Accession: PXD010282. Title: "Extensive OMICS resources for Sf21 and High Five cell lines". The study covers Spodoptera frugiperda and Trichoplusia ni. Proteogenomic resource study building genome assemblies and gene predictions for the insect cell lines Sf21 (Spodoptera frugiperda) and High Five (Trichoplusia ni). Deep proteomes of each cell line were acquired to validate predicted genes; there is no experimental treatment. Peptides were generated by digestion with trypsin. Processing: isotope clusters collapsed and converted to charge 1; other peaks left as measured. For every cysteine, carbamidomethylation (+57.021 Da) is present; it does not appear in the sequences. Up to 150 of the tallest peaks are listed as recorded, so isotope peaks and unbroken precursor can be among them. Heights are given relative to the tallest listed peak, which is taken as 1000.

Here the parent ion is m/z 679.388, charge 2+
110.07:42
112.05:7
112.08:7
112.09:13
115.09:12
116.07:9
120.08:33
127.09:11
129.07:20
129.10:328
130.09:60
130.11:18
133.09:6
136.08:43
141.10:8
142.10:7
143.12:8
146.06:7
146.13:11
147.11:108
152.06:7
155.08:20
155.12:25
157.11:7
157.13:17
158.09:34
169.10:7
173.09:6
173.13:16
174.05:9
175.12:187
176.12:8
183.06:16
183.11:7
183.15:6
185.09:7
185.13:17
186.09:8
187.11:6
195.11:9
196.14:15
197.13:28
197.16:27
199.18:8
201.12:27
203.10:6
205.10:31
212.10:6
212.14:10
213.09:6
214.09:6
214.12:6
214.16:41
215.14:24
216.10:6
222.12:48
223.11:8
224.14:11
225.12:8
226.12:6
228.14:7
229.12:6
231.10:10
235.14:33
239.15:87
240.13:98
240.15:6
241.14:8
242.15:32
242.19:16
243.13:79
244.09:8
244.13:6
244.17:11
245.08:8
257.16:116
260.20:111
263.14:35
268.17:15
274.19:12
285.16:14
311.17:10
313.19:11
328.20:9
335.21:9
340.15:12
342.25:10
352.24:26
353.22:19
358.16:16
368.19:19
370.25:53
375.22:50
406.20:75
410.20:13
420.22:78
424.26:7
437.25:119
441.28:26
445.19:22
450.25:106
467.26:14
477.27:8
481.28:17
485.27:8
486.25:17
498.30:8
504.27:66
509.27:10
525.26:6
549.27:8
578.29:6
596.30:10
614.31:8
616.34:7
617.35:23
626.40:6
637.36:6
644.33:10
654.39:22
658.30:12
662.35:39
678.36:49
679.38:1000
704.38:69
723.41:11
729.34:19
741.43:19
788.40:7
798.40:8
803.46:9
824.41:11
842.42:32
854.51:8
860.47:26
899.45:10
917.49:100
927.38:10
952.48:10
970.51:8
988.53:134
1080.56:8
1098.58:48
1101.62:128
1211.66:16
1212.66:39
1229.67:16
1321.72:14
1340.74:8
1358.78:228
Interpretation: KQIAGGVSIEDLK
ID confidence: 0.99
Also possible: none in contention
Mods: none
Chemical formula: C59H104N16O20
Calculated mass: 1356.7613 Da
Annotation:
129.10 → y1-H2O
988.53 → y10
1101.62 → y11
257.16 → b2
260.20 → y2
147.11 → y1
450.25 → y9-H2O++
917.49 → y9
240.13 → b2-NH3
239.15 → b2-H2O
243.13 → IE internal
704.38 → y6
504.27 → y4
130.09 → y1-NH3
370.25 → b3
375.22 → y3
1098.58 → b11
214.16 → QI-CO internal
1212.66 → y12-NH3
242.15 → QI internal
201.12 → SI internal
352.24 → b3-H2O
860.47 → y8
441.28 → b4
215.14 → IE-CO internal
617.35 → y5
445.19 → SIED internal
654.39 → b7
129.07 → AG internal
741.43 → b8
353.22 → b3-NH3
130.11 → y1-H2O M+1
486.25 → y4-H2O
481.28 → b5-NH3
157.13 → IA-CO internal
185.13 → IA internal
242.19 → y2-H2O
358.16 → IED internal
1211.66 → b12
1229.67 → y12
173.13 → SI-CO internal
285.16 → AGGV internal
340.15 → IED-H2O internal
313.19 → QIA internal
723.41 → b8-H2O
342.25 → a3
803.46 → y7
854.51 → b9
241.14 → b2-NH3 M+1
225.12 → IE-H2O internal
186.09 → AGG internal
498.30 → b5
245.08 → ED internal
424.26 → b4-NH3
169.10 → VS-H2O internal
183.11 → SI-H2O internal
187.11 → VS internal
214.12 → GGV internal
244.13 → IE internal M+1
626.40 → a7
240.15 → b2-H2O M+1
229.12 → DL internal